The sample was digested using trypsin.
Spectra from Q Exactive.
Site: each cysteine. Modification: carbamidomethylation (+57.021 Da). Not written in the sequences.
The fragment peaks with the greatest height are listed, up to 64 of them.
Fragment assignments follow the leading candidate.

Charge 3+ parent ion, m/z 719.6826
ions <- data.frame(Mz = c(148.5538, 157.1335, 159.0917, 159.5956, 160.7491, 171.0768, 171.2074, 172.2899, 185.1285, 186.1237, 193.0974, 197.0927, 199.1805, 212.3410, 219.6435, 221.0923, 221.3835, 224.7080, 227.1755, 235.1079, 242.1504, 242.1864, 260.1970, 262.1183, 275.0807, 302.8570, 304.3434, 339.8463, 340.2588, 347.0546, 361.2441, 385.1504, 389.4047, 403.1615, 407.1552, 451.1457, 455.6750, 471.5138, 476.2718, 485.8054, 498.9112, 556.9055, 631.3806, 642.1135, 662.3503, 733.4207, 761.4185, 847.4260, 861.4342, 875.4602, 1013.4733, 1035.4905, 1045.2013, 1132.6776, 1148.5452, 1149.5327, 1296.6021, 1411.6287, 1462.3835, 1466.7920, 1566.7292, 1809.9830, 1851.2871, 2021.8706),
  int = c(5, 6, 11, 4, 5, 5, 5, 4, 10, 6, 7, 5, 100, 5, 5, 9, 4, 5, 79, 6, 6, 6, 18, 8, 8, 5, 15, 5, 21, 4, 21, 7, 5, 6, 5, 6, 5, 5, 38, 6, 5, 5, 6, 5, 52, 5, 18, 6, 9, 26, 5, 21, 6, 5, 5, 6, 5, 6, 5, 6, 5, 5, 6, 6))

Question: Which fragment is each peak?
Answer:
a2 199.1805
b2 227.1755
y5 662.3503
y4 476.2718
y7 875.4602
y8 1035.4905
y3 361.2441
b3 340.2588
y6 761.4185
y2 260.1970
imm W 159.0917
LA internal 185.1285
b8 861.4342
GY internal 221.0923
FN internal 262.1183
NC internal 275.0807
GY-CO internal 193.0974
WDT-H2O internal 385.1504
b6 631.3806
LA-CO internal 157.1335
y9 1149.5327
WDT internal 403.1615
GYDD internal 451.1457
LAG internal 242.1504
y11 1411.6287
y2-H2O 242.1864
AGYD internal 407.1552
y10 1296.6021
y17-H2O^2 1013.4733

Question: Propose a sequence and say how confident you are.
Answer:
* LLLAGYDDFNCNVWDTLK [0.99]

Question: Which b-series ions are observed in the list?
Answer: b2, b3, b6 and b8.